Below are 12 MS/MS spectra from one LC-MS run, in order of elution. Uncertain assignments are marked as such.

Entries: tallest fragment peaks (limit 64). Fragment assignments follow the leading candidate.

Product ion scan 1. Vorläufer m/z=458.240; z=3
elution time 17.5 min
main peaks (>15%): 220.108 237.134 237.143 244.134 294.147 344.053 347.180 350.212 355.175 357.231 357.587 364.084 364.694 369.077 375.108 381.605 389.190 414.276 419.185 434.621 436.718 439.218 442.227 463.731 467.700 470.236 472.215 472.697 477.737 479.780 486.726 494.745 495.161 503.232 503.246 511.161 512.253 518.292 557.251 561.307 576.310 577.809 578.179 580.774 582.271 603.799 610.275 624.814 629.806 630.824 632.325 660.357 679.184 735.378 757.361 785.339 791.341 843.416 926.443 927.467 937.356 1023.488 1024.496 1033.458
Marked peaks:
b3 350.212
y7++ 463.731
y8-H2O++ 503.246
y8++ 512.253
y9++ 580.774
y4 582.271
y7 926.443
y8 1023.488
Assignment: LVHPTDKFC(pam)NK (very likely)
Calculated mass: 1371.6969 Da; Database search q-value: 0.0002; From protein: Cytoplasmic FMR1-interacting protein 2 (CYFIP2, Q96F07)

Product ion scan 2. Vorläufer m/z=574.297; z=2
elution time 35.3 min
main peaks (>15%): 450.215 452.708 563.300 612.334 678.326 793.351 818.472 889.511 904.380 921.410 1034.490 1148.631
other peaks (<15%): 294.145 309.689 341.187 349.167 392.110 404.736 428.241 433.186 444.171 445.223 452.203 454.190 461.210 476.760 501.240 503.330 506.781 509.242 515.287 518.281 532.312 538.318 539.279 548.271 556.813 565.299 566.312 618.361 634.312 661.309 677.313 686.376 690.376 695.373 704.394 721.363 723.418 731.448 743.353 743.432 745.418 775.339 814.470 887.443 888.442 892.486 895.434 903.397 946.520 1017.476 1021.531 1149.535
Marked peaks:
y2 349.167
y3-NH3 433.186
y3 450.215
y7-H2O++ 452.203
y7-H2O++ 13C 452.708
y7++ 461.210
y8-NH3++ 509.242
y4 563.300
y5-NH3 661.309
y5 678.326
y6-H2O 775.339
y6 793.351
y7-H2O 903.397
y7-NH3 904.380
y7 921.410
y8-NH3 1017.476
y8 1034.490
Assignment: ILQDDLTC(pam)R (near certain)
Calculated mass: 1146.5703 Da; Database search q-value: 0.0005; From protein: Prolow-density lipoprotein receptor-related protein 1 (LRP1, Q07954)

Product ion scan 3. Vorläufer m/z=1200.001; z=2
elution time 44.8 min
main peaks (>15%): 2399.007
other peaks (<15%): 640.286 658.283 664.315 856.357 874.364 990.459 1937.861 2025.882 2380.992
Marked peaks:
b6-H2O 640.286
b6 658.283
y6 664.315
b8-H2O 856.357
b8 874.364
y10 990.459
y19 1937.861
parent 2399.007
Assignment: EAC(pam)SPVSEGDEFSGPATNTC(pam)GAK (toss-up)

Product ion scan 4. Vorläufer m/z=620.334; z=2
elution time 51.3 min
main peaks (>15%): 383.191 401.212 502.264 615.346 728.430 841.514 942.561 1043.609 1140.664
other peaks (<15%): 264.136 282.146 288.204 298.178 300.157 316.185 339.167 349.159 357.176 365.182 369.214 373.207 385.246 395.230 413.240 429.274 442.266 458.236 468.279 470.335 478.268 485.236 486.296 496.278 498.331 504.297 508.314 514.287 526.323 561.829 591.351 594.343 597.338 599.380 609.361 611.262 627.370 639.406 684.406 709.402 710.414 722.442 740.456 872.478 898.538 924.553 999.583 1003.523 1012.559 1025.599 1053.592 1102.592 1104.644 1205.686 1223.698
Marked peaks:
y2 288.204
y8++ 502.264
b5 611.262
y7 872.478
y8 1003.523
y9 1102.592
Assignment: HVMNELIDLR (very likely)
Calculated mass: 1238.6441 Da; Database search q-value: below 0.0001; From protein: Dedicator of cytokinesis protein 3 (DOCK3, Q8IZD9)

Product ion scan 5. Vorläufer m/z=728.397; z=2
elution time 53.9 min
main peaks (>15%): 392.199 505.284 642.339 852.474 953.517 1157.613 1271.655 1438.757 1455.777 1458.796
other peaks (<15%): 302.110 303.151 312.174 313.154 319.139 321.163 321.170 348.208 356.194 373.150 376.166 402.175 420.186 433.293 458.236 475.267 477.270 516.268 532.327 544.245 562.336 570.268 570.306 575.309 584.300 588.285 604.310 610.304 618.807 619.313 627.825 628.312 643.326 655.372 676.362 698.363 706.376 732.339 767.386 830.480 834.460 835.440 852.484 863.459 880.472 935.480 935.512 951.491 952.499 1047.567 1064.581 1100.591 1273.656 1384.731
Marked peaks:
y2-H2O 303.151
NGF internal 319.139
y2 321.163
b4 356.194
y3 392.199
NGFT internal 420.186
y8++ 477.270
y4 505.284
PLHIA internal 532.327
y10-H2O++ 570.306
b6 604.310
y11-NH3++ 627.825
y5 642.339
y7-NH3 835.440
y7 852.474
y8-H2O 935.512
b9 951.491
b9 13C 952.499
y8 953.517
b10-NH3 1047.567
b10 1064.581
y9 1100.591
y10 1157.613
y11 1271.655
y12 1384.731
parent 1455.777
Assignment: ALNGFTPLHIAC(pam)K (near certain)
Calculated mass: 1454.7704 Da; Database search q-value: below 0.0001

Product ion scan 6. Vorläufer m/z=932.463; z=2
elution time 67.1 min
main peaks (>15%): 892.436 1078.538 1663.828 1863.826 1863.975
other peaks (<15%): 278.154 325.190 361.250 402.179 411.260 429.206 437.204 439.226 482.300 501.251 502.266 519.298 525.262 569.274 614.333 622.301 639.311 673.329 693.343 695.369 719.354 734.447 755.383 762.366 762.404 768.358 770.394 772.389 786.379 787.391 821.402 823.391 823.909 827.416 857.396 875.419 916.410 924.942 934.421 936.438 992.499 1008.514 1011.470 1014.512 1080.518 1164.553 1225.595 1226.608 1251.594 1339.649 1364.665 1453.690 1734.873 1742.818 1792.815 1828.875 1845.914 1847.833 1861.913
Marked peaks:
y2 278.154
PLN internal 325.190
y4-NH3 502.266
y4 519.298
b5 525.262
b6 639.311
PLNNFS internal 673.329
y5 693.343
b7 786.379
y6 821.402
y14-NH3++ 823.909
y7-NH3 875.419
y7 892.436
y9 1078.538
y10 1225.595
y10 13C 1226.608
y11 1339.649
y12 1453.690
y14 1663.828
y15 1734.873
Assignment: EAPLNNFSVAQC(pam)QLMK (near certain)
Calculated mass: 1862.9019 Da; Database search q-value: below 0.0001; From protein: RAC-alpha serine/threonine-protein kinase (AKT1, P31749)

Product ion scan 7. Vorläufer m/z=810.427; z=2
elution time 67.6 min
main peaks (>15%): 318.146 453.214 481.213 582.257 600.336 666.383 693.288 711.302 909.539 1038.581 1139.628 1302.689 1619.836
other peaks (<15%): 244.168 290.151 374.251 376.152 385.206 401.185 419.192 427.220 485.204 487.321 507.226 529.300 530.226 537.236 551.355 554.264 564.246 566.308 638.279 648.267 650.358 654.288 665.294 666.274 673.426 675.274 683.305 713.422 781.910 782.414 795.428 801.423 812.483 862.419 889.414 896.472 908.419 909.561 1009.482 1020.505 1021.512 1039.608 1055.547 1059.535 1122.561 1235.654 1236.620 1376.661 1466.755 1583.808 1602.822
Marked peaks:
b4 385.206
y4 487.321
y6 673.426
parent-H2O++ 801.423
y8 1021.512
y9 1122.561
y10 1235.654
parent 1619.836
Assignment: VDGLLTC(pam)C(pam)SVLINK (very likely)
Calculated mass: 1618.8423 Da; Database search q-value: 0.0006; From protein: N(G),N(G)-dimethylarginine dimethylaminohydrolase 1 (DDAH1, O94760)

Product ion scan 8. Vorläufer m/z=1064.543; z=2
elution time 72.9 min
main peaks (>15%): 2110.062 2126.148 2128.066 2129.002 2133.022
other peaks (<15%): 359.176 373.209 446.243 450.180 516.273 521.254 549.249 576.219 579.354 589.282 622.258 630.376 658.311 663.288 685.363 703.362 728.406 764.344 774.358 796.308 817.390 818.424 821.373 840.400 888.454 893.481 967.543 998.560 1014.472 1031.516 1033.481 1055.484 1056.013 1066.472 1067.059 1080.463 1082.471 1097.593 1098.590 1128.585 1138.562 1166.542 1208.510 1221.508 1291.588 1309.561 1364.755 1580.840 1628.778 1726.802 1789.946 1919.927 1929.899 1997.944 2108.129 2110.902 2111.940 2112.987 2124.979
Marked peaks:
y3 373.209
b3 450.180
a4 521.254
b4 549.249
y5 589.282
b5 663.288
b6 764.344
y7 774.358
b7 821.373
b9-NH3 1014.472
b9 1031.516
parent-NH3++ 1056.013
y10 1097.593
y13 1364.755
y17-NH3 1789.946
Assignment: FC(pam)QVNTGPLPLLGQSEPEK (very likely)
Calculated mass: 2127.0670 Da; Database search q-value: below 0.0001; From protein: D-glutamate cyclase, mitochondrial (DGLUCY, Q7Z3D6)

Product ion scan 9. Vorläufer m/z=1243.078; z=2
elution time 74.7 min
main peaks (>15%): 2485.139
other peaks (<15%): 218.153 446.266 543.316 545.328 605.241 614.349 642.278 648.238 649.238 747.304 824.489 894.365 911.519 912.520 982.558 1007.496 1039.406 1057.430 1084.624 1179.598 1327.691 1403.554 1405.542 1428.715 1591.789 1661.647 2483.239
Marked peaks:
y2 218.153
y4 446.266
y5 543.316
y6 614.349
b6 648.238
b7 747.304
y8 824.489
b8 894.365
y9 911.519
y9 13C 912.520
y10 982.558
b9-H2O 1039.406
b9 1057.430
y13 1327.691
y14 1428.715
y15 1591.789
b15 1661.647
parent 2485.139
Assignment: AGSEEC(pam)VFYTDETASPLAPDLAK (near certain)
Calculated mass: 2484.1366 Da; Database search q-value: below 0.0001; From protein: Protein MTSS 2 (MTSS2, Q765P7)

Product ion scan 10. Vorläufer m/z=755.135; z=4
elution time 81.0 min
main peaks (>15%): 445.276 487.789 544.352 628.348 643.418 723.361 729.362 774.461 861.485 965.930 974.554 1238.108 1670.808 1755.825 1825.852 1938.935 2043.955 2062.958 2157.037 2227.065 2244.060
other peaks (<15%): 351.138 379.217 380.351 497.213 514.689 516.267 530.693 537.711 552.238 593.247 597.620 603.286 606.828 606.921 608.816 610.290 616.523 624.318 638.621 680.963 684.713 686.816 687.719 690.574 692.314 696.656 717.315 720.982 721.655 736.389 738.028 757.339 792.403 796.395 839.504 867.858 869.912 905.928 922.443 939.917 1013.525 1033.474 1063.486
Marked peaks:
y7-NH3++ 379.217
y4 445.276
y9++ 487.789
y5 544.352
y6 643.418
b13++ 729.362
y7 774.461
y8 861.485
b16-H2O++ 869.912
b17++ 965.930
y9 974.554
b18 2043.955
b19 2157.037
b20-NH3 2227.065
b20 2244.060
Assignment: IQHSITAQDHQPTPDSC(pam)IISMVVGQLK (very likely)
Calculated mass: 3016.5110 Da; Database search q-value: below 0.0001; From protein: Nuclear transport factor 2 (NUTF2, P61970)

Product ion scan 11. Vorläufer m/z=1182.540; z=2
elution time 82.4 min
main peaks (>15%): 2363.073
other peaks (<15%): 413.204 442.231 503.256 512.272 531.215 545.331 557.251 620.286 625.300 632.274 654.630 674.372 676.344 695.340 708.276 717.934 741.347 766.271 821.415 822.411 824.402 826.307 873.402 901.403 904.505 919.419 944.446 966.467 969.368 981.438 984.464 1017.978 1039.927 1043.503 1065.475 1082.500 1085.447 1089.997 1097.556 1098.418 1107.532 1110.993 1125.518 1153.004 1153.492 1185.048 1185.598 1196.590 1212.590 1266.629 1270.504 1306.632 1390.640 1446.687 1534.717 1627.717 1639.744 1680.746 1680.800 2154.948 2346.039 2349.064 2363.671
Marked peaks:
y11-NH3++ 625.300
y5 695.340
b6-NH3 708.276
b8 969.368
y18++ 1089.997
b9 1098.418
y19++ 1125.518
y11 1266.629
b11 1270.504
y14 1639.744
Assignment: NAFAC(pam)FDEEATGTIQEDYLR (very likely)
Calculated mass: 2363.0376 Da; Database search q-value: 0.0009

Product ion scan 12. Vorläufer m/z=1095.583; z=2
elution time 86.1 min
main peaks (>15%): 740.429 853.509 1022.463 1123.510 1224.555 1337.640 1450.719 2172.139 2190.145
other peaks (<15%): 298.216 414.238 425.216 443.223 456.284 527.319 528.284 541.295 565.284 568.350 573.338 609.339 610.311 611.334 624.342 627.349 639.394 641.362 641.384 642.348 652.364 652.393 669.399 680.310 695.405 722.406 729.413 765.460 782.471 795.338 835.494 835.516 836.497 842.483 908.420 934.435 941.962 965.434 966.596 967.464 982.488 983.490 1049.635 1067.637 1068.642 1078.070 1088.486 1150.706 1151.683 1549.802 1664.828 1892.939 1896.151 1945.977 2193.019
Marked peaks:
b3 298.216
b5 456.284
b6 527.319
y4 565.284
b7-NH3 624.342
b7 641.362
y5 680.310
b8 740.429
y6 795.338
b9-H2O 835.494
b9-NH3 836.497
b9 853.509
y7 908.420
y8 965.434
b10 966.596
y19++ 982.488
y9 1022.463
b11-H2O 1049.635
b11 1067.637
b11 13C 1068.642
y10 1123.510
y11 1224.555
y12 1337.640
y13 1450.719
y14 1549.802
y18 1892.939
y19-H2O 1945.977
parent 2190.145
Assignment: ILATGANVILTTGGIDDMC(pam)LK (near certain)
Calculated mass: 2189.1436 Da; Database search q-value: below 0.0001; From protein: T-complex protein 1 subunit alpha (TCP1, P17987)

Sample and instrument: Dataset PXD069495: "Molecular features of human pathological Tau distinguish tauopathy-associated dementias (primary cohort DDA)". Origin (species): Homo sapiens. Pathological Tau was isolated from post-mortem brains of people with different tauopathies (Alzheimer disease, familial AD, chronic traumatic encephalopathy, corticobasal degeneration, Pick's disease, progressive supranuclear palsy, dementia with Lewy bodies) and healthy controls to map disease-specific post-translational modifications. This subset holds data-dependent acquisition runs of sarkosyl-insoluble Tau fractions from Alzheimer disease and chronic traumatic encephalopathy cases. Sample conditions: material: cerebral cortex; clinical group: chronic traumatic encephalopathy; extract: sarkosyl-insoluble fraction. The peptides come from proteins digested with trypsin. The mass spectrometer was timsTOF Pro.